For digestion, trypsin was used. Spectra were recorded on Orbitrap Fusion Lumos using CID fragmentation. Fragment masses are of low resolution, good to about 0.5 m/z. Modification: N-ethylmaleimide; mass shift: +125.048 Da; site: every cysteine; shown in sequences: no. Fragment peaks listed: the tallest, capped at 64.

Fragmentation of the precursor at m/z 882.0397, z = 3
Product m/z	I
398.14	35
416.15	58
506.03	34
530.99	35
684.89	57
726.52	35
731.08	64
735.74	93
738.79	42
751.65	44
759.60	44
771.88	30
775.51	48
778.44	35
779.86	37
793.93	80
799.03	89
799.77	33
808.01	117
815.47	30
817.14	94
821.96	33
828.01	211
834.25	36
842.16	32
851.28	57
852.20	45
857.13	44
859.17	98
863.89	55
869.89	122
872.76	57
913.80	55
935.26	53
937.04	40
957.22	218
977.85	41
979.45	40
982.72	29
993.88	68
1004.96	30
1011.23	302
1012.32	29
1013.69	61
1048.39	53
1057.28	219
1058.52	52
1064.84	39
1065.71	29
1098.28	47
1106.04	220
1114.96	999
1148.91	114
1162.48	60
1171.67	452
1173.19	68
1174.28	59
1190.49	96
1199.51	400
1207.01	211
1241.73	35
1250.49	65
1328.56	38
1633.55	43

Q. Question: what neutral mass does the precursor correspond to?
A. Mass (neutral) 2643.097 Da, computed as (m/z − 1.00728) × 3.

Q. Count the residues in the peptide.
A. It contains 22 residues.

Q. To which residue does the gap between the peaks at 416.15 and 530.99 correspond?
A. A gap of 114.84 fits aspartate (D), residue mass 115.03.

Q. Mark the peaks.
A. 398.14 b_5-H2O; 416.15 b_5; 506.03 y_7++; 530.99 b_6; 731.08 b_8; 735.74 b_14++; 799.03 y_19-H2O+++; 817.14 b_15++; 828.01 y_20-H2O+++; 913.80 y_13++; 957.22 y_14++; 977.85 b_18++; 1011.23 y_7; 1012.32 y_7 iso1; 1057.28 y_16++; 1106.04 y_17-H2O++; 1114.96 y_17++; 1148.91 b_20++; 1171.67 y_18++; 1190.49 b_21-H2O++; 1199.51 b_21++; 1207.01 y_19++; 1250.49 y_20++; 1633.55 b_15

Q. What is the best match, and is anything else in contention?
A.
#1 SGSAIDSISLHWDTYPSHCNTC [near certain, 99%]

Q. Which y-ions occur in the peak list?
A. y7, y13, y14, y16, y17, y18, y19 and y20.